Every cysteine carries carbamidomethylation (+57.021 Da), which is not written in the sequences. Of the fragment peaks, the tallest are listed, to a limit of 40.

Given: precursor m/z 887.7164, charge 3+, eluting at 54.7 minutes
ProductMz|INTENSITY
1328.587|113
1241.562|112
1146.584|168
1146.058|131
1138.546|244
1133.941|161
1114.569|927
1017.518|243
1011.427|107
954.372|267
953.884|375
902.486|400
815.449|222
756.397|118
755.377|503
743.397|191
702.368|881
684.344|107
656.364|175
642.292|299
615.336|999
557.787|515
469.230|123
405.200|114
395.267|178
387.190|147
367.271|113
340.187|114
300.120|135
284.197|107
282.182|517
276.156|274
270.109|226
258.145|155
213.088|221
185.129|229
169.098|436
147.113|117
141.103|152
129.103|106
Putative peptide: [Carbamyl]-ADPALLPGDCCSSCPDSLSPLEEK, 90%
Mods: carbamylation on the N-terminus; Theoretical neutral mass: 2660.1404 Da; Cleavages seen: 9 of 23; Species: Homo sapiens; Order not fixed by the main ion series: A1-C14, P20-L21
Assignments:
129.103: y1-H2O
141.103: internal PA-CO
147.113: y1
169.098: internal PA
185.129: internal AL
213.088: internal DP
258.145: y2-H2O
270.109: internal PGD
276.156: y2
282.182: internal PAL
300.120: internal PDS
340.187: internal PLE
387.190: y3-H2O
395.267: internal PALL
405.200: y3
469.230: internal PLEE
557.787: y10++
615.336: y5
702.368: y6
815.449: y7
902.486: y8
1017.518: y9
1114.569: y10

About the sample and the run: The sample was sourced from Homo sapiens. The data were collected using HCD fragmentation.